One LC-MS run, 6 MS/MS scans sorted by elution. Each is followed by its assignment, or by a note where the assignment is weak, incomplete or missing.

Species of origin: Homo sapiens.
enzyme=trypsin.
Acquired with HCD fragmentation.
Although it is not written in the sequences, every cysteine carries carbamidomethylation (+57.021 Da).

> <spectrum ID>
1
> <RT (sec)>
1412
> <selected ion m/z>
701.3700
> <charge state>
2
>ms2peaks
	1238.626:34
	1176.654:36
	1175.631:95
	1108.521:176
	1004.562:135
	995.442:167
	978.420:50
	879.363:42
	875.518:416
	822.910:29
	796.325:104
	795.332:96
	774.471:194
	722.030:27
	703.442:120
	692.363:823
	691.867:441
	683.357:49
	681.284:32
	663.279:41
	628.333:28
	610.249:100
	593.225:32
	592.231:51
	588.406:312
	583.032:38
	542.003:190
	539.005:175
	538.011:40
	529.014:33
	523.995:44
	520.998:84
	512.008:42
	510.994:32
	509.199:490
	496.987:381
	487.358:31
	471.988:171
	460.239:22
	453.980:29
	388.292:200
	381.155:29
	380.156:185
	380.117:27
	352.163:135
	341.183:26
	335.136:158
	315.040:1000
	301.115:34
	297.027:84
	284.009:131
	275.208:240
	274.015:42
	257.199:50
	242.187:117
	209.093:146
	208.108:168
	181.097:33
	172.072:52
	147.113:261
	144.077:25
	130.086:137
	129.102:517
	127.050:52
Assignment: QPGNETADTVLKK at M+1
Chance of being right: 90%
Formula: C59H101N17O22 | Intensity explained: 62% | Bond coverage: 10 of 12 | Observed mass: 1400.725 Da (M+1 peak) | Stretches of unproven order: Q1-P2, G3-N4
Ion assignments: 129.10 = y1-H2O+ | 130.09 = y1-NH3+ | 144.08 = internal GN-CO | 147.11 = y1+ | 172.07 = internal GN | 208.11 = b2-H2O+ | 209.09 = b2-NH3+ | 242.19 = internal LK | 257.20 = y2-H2O+ | 275.21 = y2+ | 301.12 = internal GNE | 380.16 = b4-NH3+ | 388.29 = y3+ | 487.36 = y4+ | 509.20 = b5-NH3+ | 588.41 = y5+ | 610.25 = b6-NH3+ | 628.33 = y12-NH3++ | 681.28 = b7-NH3+ | 691.87 = prec-H2O++ | 692.36 = prec-NH3++ | 703.44 = y6+ | 774.47 = y7+ | 795.33 = b8-H2O+ | 875.52 = y8+ | 995.44 = b10-H2O+ | 1004.56 = y9+ | 1108.52 = b11-H2O+ | 1175.63 = y11+

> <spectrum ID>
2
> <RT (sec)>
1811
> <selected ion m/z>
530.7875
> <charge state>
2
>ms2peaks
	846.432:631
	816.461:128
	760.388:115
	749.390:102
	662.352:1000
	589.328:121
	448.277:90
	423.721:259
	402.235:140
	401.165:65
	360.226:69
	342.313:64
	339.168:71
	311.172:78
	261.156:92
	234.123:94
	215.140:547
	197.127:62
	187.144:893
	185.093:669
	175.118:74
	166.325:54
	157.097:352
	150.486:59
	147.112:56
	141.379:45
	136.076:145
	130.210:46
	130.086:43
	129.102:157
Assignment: TIPSPYPASK
Chance of being right: 99%
Formula: C49H77N11O15 | Intensity explained: 80% | Bond coverage: 5 of 9 | Observed mass: 1059.560 Da | Stretches of unproven order: T1-I2, P5-Y6, P7-S9
Ion assignments: 129.10 = y1-H2O+ | 130.09 = y1-NH3+ | 136.08 = imm. Y | 147.11 = y1+ | 157.10 = internal PS-CO | 185.09 = internal PS | 187.14 = a2+ | 197.13 = b2-H2O+ | 215.14 = b2+ | 402.24 = y4+ | 423.72 = y8++ | 662.35 = y6+ | 749.39 = y7+ | 846.43 = y8+

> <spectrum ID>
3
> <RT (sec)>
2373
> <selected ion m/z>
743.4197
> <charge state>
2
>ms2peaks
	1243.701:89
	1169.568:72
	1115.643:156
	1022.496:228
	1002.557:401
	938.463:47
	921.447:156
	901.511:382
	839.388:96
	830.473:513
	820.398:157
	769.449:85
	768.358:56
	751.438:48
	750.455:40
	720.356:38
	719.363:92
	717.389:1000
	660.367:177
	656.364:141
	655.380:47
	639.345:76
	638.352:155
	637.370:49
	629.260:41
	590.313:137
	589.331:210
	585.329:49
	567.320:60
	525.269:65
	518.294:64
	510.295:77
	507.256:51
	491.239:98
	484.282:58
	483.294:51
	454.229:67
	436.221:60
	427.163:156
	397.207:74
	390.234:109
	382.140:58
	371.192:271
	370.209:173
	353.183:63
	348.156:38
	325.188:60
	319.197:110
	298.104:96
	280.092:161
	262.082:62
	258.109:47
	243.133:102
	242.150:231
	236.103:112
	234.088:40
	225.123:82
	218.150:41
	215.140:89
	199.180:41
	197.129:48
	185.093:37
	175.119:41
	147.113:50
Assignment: IQ[+0.9840]QLTALGAAQATAK
Chance of being right: 60%
Other contenders: IQQLTALGAAQATAK at M+1, probability 30%; IQQ[+0.9840]LTALGAAQATAK, probability 10%
Observed mass: 1484.825 Da
Ion assignments (top candidate): 147.11 = y1+ | 215.14 = a2+ | 218.15 = y2+ | 225.12 = b2-H2O+ | 242.15 = internal QL | 243.13 = b2+ | 258.11 = internal Q[+0.9840]Q | 319.20 = y3+ | 353.18 = b3-H2O+ | 371.19 = b3+ | 390.23 = y4+ | 484.28 = b4+ | 518.29 = y5+ | 585.33 = b5+ | 589.33 = y6+ | 638.35 = b6-H2O+ | 656.36 = b6+ | 660.37 = y7+ | 717.39 = y8+ | 751.44 = b7-H2O+ | 769.45 = b7+ | 830.47 = y9+ | 901.51 = y10+ | 1002.56 = y11+ | 1115.64 = y12+ | 1243.70 = y13+

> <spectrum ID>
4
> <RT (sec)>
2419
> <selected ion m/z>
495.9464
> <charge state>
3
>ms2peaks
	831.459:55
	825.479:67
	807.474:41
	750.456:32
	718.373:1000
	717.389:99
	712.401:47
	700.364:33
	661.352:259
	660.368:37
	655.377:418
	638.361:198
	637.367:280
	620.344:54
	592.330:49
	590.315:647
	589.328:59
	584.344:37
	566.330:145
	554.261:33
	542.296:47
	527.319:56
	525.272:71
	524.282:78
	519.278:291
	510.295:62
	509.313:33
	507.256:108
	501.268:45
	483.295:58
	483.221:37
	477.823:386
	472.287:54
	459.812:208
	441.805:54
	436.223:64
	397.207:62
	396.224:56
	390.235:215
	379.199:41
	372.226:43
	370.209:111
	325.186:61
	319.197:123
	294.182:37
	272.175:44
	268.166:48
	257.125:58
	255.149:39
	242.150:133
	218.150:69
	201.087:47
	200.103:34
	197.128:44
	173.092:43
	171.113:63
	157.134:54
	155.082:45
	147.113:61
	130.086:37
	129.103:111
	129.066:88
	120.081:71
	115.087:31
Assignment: IQQLTALGAAQ[+0.9840]ATAK
Chance of being right: 99%
Formula: C64H112N18O22 | Intensity explained: 66% | Bond coverage: 13 of 14 | Observed mass: 1484.817 Da | Stretches of unproven order: I1-Q2
Ion assignments: 129.07 = internal GA | 129.10 = y1-H2O+ | 130.09 = y1-NH3+ | 147.11 = y1+ | 155.08 = internal TA-H2O | 171.11 = internal LG | 173.09 = internal TA | 200.10 = internal GAA | 201.09 = internal AQ[+0.9840] | 218.15 = y2+ | 242.15 = b2+ | 257.13 = internal QQ | 319.20 = y3+ | 370.21 = b3+ | 372.23 = y4-H2O+ | 390.24 = y4+ | 483.30 = b4+ | 501.27 = y5-H2O+ | 519.28 = y5+ | 566.33 = b5-H2O+ | 584.34 = b5+ | 590.32 = y6+ | 637.37 = b6-H2O+ | 655.38 = b6+ | 661.35 = y7+ | 700.36 = y8-H2O+ | 718.37 = y8+ | 750.46 = b7-H2O+ | 807.47 = b8-H2O+ | 825.48 = b8+ | 831.46 = y9+

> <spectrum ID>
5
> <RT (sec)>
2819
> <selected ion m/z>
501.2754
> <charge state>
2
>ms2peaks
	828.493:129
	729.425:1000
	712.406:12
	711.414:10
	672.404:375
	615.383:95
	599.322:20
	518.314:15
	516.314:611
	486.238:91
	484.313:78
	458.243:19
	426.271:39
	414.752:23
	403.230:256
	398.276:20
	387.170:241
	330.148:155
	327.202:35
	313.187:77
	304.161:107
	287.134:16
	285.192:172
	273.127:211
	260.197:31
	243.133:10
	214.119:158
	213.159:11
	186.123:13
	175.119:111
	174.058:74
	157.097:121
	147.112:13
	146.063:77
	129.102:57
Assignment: [+42.0106]-MVGGVLVER
Chance of being right: 99%
Formula: C43H76N12O13S | Intensity explained: 91% | Bond coverage: 8 of 8 | Observed mass: 1000.536 Da | Stretches of unproven order: none
Ion assignments: 129.10 = internal VG-CO | 146.06 = a1+ | 157.10 = internal VG | 174.06 = b1+ | 175.12 = y1+ | 213.16 = internal VL | 214.12 = internal VGG | 273.13 = b2+ | 287.13 = y2-NH3+ | 304.16 = y2+ | 313.19 = internal VGGV | 327.20 = internal GGVL | 330.15 = b3+ | 387.17 = b4+ | 403.23 = y3+ | 414.75 = y8++ | 458.24 = a5+ | 486.24 = b5+ | 516.31 = y4+ | 599.32 = b6+ | 615.38 = y5+ | 672.40 = y6+ | 711.41 = y7-H2O+ | 729.43 = y7+ | 828.49 = y8+

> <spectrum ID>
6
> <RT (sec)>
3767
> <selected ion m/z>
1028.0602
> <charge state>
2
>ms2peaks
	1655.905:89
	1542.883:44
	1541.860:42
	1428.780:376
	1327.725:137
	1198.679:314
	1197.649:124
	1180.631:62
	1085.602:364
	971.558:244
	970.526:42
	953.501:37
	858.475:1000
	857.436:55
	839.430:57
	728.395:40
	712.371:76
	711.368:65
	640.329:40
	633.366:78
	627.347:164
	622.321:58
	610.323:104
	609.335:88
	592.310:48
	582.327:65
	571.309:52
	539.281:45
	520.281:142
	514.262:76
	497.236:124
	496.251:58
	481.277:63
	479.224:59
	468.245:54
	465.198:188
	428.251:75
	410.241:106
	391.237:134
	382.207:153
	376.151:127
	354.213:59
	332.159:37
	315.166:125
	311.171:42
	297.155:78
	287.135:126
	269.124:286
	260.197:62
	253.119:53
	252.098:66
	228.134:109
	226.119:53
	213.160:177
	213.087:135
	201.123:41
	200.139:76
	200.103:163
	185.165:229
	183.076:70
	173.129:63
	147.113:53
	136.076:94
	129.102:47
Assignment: AQSINITELNLPQLEMLK
Chance of being right: 99%
Formula: C90H155N23O29S | Intensity explained: 76% | Bond coverage: 15 of 17 | Observed mass: 2054.106 Da | Stretches of unproven order: A1-Q2, P12-Q13
Ion assignments: 129.10 = y1-H2O+ | 147.11 = y1+ | 173.13 = internal SI-CO | 183.08 = b2-NH3+ | 200.10 = b2+ | 200.14 = internal IN-CO | 201.12 = internal SI | 226.12 = internal PQ | 228.13 = internal IN | 260.20 = y2+ | 269.12 = b3-H2O+ | 287.14 = b3+ | 297.16 = internal SIN-H2O | 315.17 = internal SIN | 382.21 = b4-H2O+ | 391.24 = y3+ | 428.25 = internal SINI | 468.25 = internal PQLE | 496.25 = b5-H2O+ | 497.24 = b5-NH3+ | 514.26 = b5+ | 520.28 = y4+ | 609.34 = b6-H2O+ | 610.32 = b6-NH3+ | 627.35 = b6+ | 633.37 = y5+ | 711.37 = b7-NH3+ | 712.37 = internal PQLEML | 728.40 = b7+ | 839.43 = b8-H2O+ | 857.44 = b8+ | 858.48 = y7+ | 953.50 = b9-NH3+ | 970.53 = b9+ | 971.56 = y8+ | 1085.60 = y9+ | 1180.63 = b11-NH3+ | 1197.65 = b11+ | 1198.68 = y10+ | 1327.73 = y11+ | 1428.78 = y12+ | 1541.86 = y13+ | 1655.91 = y14+